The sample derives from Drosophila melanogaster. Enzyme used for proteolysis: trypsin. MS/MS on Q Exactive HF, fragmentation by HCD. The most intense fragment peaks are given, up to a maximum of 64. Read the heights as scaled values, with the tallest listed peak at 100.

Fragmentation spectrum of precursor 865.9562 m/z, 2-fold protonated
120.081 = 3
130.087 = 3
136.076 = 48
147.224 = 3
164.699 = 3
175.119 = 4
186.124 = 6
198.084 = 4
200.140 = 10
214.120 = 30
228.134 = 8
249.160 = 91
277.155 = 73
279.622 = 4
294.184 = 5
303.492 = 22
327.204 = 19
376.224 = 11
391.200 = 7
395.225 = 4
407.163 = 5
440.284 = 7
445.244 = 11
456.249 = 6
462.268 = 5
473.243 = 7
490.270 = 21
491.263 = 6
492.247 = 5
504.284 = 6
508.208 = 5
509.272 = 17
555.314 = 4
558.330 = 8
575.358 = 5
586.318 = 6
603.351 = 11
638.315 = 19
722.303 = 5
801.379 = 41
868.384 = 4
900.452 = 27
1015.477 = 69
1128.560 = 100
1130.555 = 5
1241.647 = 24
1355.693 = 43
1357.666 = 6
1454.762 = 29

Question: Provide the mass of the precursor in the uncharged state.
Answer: In daltons, 1729.898, from (m/z − 1.00728) × 2.

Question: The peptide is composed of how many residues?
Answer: The peptide has 14 residues.

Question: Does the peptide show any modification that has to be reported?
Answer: No, none to report.

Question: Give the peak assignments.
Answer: 294.184: y2 +FK, 395.225: y3 +T, 509.272: y4 +N, 638.315: y5 +E, 801.379: y6 +Y, 900.452: y7 +V, 1015.477: y8 +D, 1128.560: y9 +I, 1241.647: y10 +I, 1355.693: y11 +N, 1454.762: y12 +V, 277.155: b2 +YI, 376.224: b3 +V, 490.270: b4 +N, 603.351: b5 +I, 130.087: y1-NH3, 491.263: y4-H2O, 492.247: y4-NH3, 473.243: b4-NH3, 586.318: b5-NH3, 249.160: a2, 575.358: a5, 186.124: int. VN-CO, 200.140: int. NI-CO, 214.120: int. VN, 228.134: int. NI, 327.204: int. IVN, 456.249: int. NIID, 508.208: int. YENT, 120.081: immonium F, 136.076: immonium Y

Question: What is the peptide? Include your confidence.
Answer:
1. YIVNIIDVYENTFK (confidence 99%)

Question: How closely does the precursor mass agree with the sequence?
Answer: The calculated m/z is 865.9536, so the error is +3.0 ppm.

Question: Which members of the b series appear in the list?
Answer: b2, b3, b4 and b5.

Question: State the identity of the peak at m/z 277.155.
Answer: The identity of the m/z 277.155 peak is b2: the first 2 residues (YI), charge 1+.